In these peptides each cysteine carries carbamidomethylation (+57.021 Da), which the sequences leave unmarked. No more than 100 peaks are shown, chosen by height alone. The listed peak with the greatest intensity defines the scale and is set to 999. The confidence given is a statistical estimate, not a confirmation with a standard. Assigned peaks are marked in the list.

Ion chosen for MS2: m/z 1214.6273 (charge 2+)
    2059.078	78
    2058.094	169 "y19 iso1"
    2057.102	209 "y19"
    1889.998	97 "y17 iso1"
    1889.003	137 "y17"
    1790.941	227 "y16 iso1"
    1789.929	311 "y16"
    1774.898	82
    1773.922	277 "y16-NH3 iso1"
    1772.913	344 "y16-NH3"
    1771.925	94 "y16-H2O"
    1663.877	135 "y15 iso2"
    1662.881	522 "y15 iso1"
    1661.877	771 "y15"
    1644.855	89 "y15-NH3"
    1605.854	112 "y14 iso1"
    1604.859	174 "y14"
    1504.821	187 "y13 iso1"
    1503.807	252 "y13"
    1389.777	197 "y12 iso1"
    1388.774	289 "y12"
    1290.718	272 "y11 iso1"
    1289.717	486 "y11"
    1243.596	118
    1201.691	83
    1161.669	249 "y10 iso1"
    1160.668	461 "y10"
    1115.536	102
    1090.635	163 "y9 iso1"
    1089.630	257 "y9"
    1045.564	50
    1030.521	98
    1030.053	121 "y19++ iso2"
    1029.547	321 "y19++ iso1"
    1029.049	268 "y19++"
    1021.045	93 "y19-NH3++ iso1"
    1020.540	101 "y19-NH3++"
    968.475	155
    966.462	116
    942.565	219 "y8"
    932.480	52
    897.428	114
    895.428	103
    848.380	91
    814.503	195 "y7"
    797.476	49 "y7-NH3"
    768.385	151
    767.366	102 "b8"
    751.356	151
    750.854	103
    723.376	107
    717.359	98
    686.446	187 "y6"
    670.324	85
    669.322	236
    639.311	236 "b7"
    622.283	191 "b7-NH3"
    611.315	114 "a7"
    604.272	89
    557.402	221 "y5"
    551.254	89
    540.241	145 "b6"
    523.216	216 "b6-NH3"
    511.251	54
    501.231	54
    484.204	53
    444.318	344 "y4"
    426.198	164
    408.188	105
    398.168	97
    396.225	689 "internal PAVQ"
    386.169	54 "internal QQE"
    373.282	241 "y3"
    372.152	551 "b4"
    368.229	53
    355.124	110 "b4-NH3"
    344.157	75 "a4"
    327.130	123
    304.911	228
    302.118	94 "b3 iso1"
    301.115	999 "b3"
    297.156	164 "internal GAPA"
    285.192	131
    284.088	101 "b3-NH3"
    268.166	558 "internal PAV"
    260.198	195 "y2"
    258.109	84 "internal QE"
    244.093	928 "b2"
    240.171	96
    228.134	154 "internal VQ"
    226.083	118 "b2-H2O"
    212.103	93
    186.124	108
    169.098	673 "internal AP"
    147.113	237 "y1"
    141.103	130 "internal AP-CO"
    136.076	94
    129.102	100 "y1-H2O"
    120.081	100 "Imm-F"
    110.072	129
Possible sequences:
1. NEGAPAVQGTDVEAFQQELALLK [99%]
Precursor mass error: +4.9 ppm
Matched intensity: 80%
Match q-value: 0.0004
Protein: P antigen family member 5 (PAGE5, Q96GU1)
Residues: 76-98
Observed mass: 2427.240 Da

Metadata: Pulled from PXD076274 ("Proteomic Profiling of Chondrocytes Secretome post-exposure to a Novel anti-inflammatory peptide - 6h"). Derived from Homo sapiens. The sample: strain: SW1353. Protease: trypsin. Instrument of acquisition: Q Exactive HF.